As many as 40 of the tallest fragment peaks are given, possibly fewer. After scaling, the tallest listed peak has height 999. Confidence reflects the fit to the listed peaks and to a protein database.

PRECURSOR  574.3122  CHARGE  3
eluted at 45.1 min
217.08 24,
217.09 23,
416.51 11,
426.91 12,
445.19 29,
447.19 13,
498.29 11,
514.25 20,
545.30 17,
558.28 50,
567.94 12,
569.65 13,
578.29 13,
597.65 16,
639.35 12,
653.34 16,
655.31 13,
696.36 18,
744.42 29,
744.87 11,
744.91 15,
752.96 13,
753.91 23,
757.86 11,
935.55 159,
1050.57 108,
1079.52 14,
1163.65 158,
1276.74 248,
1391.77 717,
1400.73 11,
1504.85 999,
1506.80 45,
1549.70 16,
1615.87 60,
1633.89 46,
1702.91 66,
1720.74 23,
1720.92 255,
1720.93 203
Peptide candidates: {"SEIDLLDIRAEYKR": 0.99}
Mods: none
Formula: C75H125N21O25
Calculated mass: 1719.9155 Da
Precursor error: -0.5 ppm
Backbone bonds with an ion: 7 of 13
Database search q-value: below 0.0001
Protein: Annexin A11 (ANXA11, P27214)
Protein positions: 460-473
Species: Bos taurus
Neutral mass: 1719.915 Da
Order not shown by the fragments: I8-R14
Interpreted peaks:
935.55: y7
1050.57: y8 +D
1163.65: y9 +L
1276.74: y10 +L
1391.77: y11 +D
1504.85: y12 +I
1633.89: y13 +E
545.30: y13^3+
217.08: b2 +SE
445.19: b4 +ID
558.28: b5 +L
578.29: y4-17
744.42: y12-17^2+
1615.87: y13-18
653.34: b6-18
1400.73: b12-18
1720.92: p

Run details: Taxon: Bos taurus. Recorded for this sample: material: feces; setting: rewilded free-ranging herd, forest and coastal foraging; extract: microbial cell protein, in-gel tryptic digest. Proteins were cut into peptides with trypsin. Measurements were performed with timsTOF Pro as the instrument.